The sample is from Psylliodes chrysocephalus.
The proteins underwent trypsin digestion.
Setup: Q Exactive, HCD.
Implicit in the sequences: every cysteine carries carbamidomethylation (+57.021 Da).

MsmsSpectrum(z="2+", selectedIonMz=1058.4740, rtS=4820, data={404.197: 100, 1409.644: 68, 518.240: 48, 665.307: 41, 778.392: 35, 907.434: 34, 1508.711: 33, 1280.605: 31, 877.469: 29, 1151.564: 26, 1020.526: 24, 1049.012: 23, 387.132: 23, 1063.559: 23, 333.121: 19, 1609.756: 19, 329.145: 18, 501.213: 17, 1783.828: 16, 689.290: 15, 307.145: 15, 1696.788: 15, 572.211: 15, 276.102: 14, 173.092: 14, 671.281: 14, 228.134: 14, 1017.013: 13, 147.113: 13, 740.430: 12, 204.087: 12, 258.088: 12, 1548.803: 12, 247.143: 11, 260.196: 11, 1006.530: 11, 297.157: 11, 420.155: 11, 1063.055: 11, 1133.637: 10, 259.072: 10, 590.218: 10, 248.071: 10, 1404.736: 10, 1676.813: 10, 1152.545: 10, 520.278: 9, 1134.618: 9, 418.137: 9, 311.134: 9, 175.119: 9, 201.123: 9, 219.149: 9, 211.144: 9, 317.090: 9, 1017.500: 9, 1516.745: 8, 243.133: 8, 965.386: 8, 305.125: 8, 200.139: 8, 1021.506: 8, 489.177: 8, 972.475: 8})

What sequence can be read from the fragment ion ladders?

Precursor m/z = 1058.4740, charge = 2+, neutral mass = 2114.933 Da.

y ladder as read from the C-terminus, with water plus a proton (19.018) as the base:
y1 147.113: +128.095 = K
y2 307.145: +160.032 = C(+57.02)
y3 404.197: +97.052 = P
y4 518.240: +114.043 = N
y5 665.307: +147.067 = F
y6 778.392: +113.085 = L/I
y7 907.434: +129.042 = E
y8 1020.526: +113.092 = L/I
y9 1151.564: +131.038 = M
y10 1280.605: +129.041 = E
y11 1409.644: +129.039 = E
y12 1508.711: +99.067 = V
y13 1609.756: +101.045 = T
y14 1696.788: +87.032 = S
y15 1783.828: +87.040 = S
From the last y ion up to MH+: 332.11 = unidentified residues

In the b series, reading runs from the N-terminus and begins at a proton (1.007):
b2 173.092: +172.085 = a gap that fits A + T (order open)
b3 333.121: +160.029 = C(+57.02)
b4 420.155: +87.034 = S
b 965.386: +545.231 = unidentified residues

That gives {172.085}CSSTVEEMLELFNPCK; these steps do not settle the rest. L stands for leucine or isoleucine, which have the same mass.

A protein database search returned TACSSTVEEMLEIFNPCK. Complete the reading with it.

172.085 Da is TA, whose residues add up to 172.085.
Total: 2114.932 Da calculated, 2114.933 Da from the precursor.

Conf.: confident
Peak labels: y_1 +K 147.113 | y_2 +C 307.145 | y_3 +P 404.197 | y_4 +N 518.240 | y_5 +F 665.307 | y_6 +I 778.392 | y_7 +E 907.434 | y_8 +L 1020.526 | y_9 +M 1151.564 | y_10 +E 1280.605 | y_11 +E 1409.644 | y_12 +V 1508.711 | y_13 +T 1609.756 | y_14 +S 1696.788 | y_15 +S 1783.828 | b_2 +TA 173.092 | b_3 +C 333.121 | b_4 +S 420.155 | b_9 965.386 | y_4-NH3 501.213 | b_5-H2O 489.177 | b_6-H2O 590.218 | b_7-H2O 689.290 | a_3 305.125 | internal-TV 201.123 | internal-LE 243.133 | internal-CS 248.071